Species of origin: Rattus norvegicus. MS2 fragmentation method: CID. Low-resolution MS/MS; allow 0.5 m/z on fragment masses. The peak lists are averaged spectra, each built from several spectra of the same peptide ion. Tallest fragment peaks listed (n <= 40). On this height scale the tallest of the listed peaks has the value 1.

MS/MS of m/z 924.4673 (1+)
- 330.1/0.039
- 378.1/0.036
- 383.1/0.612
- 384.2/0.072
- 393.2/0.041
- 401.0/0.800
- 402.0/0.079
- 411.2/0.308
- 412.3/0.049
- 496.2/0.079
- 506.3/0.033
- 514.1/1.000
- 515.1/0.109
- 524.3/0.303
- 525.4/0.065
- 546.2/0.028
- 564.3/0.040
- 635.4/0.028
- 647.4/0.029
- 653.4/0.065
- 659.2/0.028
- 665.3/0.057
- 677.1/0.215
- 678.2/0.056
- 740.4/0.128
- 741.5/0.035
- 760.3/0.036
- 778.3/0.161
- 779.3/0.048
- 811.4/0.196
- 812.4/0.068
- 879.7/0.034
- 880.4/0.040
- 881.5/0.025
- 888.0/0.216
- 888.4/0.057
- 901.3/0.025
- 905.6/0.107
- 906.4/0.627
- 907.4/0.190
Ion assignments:
411.2 → y3 +YTK
524.3 → y4 +L
740.4 → y6 +SE
811.4 → y7 +A
401.0 → b4
514.1 → b5 +L
778.3 → b7 +YT
383.1 → b4-H2O
496.2 → b5-H2O
760.3 → b7-H2O
906.4 → parent-H2O
384.2 → b4-H2O+i
402.0 → b4+i
412.3 → y3+i
515.1 → b5+i
525.4 → y4+i
741.5 → y6+i
779.3 → b7+i
812.4 → y7+i
Candidates:
* (+42.01)-AASELYTK: 99%
Molecular formula: C41H65N9O15 | Bond coverage: 5 of 7 | Protein match: Unconventional myosin-Va (Myo5a, Q9QYF3) | Residues: 2-9 | Residues whose order the peaks leave open: S3-E4, Y6-T7